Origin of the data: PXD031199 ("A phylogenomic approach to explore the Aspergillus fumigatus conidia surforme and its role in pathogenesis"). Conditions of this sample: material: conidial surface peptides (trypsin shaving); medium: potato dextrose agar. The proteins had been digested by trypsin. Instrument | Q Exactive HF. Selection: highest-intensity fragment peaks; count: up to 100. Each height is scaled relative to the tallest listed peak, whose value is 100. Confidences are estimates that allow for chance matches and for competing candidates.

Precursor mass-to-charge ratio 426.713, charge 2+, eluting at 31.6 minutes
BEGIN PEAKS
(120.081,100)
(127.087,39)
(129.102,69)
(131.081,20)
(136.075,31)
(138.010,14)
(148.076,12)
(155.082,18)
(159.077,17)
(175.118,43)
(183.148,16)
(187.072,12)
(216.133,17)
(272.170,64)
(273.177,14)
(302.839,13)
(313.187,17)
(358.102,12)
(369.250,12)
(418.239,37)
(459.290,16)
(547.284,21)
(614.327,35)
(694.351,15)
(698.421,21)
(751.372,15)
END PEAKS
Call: TGFEGVSR (confidence 99%)
Peak labels: 120.081: immonium F, 175.118: y1, 418.239: y4, 547.284: y5, 131.081: a2, 159.077: b2, 751.372: y7, 694.351: y6